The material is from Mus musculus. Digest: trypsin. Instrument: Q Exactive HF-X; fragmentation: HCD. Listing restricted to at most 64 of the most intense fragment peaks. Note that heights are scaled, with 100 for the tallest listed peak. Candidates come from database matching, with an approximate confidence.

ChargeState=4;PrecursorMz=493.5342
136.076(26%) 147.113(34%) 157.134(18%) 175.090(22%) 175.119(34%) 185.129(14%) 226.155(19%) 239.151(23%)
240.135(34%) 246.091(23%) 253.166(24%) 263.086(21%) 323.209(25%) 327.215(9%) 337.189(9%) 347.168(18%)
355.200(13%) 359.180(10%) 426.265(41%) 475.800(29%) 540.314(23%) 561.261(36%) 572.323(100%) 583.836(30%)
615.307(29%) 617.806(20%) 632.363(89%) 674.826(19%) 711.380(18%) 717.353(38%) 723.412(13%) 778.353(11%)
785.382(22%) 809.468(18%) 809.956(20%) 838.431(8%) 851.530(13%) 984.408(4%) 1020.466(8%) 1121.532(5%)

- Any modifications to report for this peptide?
  Nope.

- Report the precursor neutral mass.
  1970.108 Da, which is the difference m/z − 1.00728 multiplied by 4.

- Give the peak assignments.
  175.119 = y1, 327.215 = y5++, 851.530 = y7, 426.265 = y7++, 475.800 = y8++, 540.314 = y9++, 583.836 = y10++, 632.363 = y11++, 809.468 = y14++, 572.323 = y15+++, 239.151 = b2-H2O, 240.135 = b2-NH3, 337.189 = b3-NH3, 226.155 = int PK, 323.209 = int PPK, 355.200 = int PKE

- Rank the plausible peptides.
  KQPPKEPSEVPTPKRPR - 99%

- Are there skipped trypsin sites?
  The chain stayed uncut after K1, K5 and K14, which makes 3.